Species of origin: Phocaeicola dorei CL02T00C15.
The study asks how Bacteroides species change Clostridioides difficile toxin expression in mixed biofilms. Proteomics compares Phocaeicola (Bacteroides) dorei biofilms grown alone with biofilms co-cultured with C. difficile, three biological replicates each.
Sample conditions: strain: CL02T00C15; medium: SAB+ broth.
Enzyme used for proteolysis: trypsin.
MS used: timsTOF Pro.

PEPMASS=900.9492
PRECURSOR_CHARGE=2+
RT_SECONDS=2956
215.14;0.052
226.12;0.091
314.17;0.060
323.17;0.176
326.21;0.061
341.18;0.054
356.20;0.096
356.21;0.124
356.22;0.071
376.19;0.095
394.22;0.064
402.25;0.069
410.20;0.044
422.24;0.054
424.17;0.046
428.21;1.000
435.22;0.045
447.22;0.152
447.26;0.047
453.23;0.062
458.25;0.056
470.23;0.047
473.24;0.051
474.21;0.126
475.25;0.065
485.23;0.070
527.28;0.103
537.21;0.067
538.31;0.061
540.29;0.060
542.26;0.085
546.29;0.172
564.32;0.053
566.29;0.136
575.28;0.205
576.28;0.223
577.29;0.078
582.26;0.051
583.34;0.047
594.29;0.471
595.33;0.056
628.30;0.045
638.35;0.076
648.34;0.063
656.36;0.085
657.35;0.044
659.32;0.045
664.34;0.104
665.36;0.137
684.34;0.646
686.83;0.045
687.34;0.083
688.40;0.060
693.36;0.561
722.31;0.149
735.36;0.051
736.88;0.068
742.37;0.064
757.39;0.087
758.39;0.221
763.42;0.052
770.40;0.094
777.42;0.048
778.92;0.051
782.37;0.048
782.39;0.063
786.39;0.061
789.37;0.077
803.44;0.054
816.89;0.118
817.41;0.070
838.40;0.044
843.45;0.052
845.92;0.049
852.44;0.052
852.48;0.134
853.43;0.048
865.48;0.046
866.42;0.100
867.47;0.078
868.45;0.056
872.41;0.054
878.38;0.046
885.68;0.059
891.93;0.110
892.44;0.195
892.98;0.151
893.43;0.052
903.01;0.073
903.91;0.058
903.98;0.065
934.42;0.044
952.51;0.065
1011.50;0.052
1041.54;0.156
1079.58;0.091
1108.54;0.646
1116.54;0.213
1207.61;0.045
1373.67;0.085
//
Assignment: FAVEFVPSAFNSQTTR (very likely)
Modifications: none
Monoisotopic mass: 1799.8842 Da
Error: -0.2 ppm
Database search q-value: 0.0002
Observed mass: 1799.884 Da
Residues the ladder does not order: F1-V3, S8-A9, F10-R16
Identified fragments:
| m/z | ion |
|---|---|
| 376.19 | internal VEF |
| 447.22 | b_4 |
| 473.24 | internal EFVP |
| 575.28 | y_5-NH3 |
| 576.28 | b_5-H2O |
| 594.29 | b_5 |
| 665.36 | a_6 |
| 693.36 | b_6 |
| 742.37 | y_13^2 |
| 853.43 | y_7 |
| 891.93 | precursor-H2O^2 |
| 892.44 | precursor-NH3^2 |
| 1011.50 | y_9 |
| 1108.54 | y_10 |
| 1207.61 | y_11 |